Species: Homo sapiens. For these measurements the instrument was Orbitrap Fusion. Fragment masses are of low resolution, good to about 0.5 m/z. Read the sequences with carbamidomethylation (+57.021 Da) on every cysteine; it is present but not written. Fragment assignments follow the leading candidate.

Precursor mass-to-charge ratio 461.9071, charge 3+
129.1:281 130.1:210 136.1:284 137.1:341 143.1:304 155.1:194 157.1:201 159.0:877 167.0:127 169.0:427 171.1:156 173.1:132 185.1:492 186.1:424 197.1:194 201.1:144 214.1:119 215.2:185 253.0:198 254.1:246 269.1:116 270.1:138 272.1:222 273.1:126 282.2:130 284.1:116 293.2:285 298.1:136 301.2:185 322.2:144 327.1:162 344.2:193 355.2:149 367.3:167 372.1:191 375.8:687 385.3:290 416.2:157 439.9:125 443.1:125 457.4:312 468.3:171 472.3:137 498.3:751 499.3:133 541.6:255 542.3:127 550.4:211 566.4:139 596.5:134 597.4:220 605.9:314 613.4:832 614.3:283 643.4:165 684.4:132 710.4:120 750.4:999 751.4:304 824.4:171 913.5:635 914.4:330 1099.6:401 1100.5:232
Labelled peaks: 185.1 = y(1) +R[Label:13C(6)15N(4)]; 272.1 = y(2) +S; 385.3 = y(3) +L; 498.3 = y(4) +I; 613.4 = y(5) +D; 750.4 = y(6) +H; 375.8 = y(6)++; 913.5 = y(7) +Y; 457.4 = y(7)++; 1099.6 = y(8) +W; 550.4 = y(8)++; 157.1 = b(2) +VG; 143.1 = b(3)++ +Q; 129.1 = a(2); 136.1 = Imm-Y; 159.0 = Imm-W; 499.3 = y(4) isotope; 751.4 = y(6) isotope; 914.4 = y(7) isotope; 1100.5 = y(8) isotope
Proposed peptide: VGQWYHDILSR[Label:13C(6)15N(4)]
Conf.: 99%
Elemental formula: C57[13C]6H92N14[15N]4O17
Matched intensity: 52%
Cleavages seen: 9 of 10
Protein: Pseudouridylate synthase PUS7L (PUS7L, Q9H0K6)
Protein positions: 610-620
Protein's organism: Homo sapiens
Precursor neutral mass: 1382.699 Da
Residues the ladder does not order: V1-G2